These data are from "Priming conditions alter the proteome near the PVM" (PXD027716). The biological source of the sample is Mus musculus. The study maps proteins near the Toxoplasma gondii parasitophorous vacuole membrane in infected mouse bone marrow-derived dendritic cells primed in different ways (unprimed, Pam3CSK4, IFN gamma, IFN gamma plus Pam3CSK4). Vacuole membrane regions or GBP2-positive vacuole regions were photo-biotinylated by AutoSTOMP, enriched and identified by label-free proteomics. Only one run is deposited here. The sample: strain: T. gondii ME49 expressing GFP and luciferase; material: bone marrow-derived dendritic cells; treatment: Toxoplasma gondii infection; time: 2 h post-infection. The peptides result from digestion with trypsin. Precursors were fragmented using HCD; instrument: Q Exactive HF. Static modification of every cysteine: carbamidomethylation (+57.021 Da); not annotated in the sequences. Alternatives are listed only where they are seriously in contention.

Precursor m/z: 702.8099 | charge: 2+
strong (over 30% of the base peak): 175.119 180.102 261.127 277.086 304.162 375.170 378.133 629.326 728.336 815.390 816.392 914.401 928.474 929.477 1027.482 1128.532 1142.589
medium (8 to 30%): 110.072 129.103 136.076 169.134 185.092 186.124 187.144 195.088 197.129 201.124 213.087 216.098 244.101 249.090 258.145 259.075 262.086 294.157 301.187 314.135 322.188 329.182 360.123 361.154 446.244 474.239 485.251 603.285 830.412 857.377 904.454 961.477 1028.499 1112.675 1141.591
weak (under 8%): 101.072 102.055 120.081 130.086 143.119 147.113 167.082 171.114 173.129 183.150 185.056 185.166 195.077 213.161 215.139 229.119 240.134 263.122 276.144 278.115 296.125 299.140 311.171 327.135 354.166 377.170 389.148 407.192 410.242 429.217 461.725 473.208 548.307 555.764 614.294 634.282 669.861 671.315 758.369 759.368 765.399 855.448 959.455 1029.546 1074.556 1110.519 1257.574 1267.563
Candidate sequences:
1) M(ox)ETLGENEYFR: 0.99
Chemical formula: C60H89N15O22S | Mass error: +1.8 ppm | Bonds covered: 10 of 10 | Source protein: E3 ubiquitin-protein ligase CBL (Cbl, P22682) | Residues: 104-114 | Residues the ladder does not order: none
Annotation: 102.055 Imm-E, 120.081 Imm-F, 136.076 Imm-Y, 175.119 y(1), 213.087 b(2)-CH4SO, 249.090 a(2), 259.075 b(2)-H2O, 277.086 b(2), 314.135 b(3)-CH4SO, 322.188 y(2), 360.123 b(3)-H2O, 378.133 b(3), 473.208 b(4)-H2O, 485.251 y(3), 555.764 y(9)-H2O²⁺, 614.294 y(4), 728.336 y(5), 857.377 y(6), 914.401 y(7), 1027.482 y(8), 1110.519 y(9)-H2O, 1128.532 y(9), 1257.574 y(10)
Looks chimeric with: IM(ox)NVIGEPIDER [z=2] - 261.127 b(2), 304.162 y(2), 375.170 b(3), 474.239 b(4), 629.326 y(5), 758.369 y(6), 815.390 y(7), 928.474 y(8), 1141.591 y(10)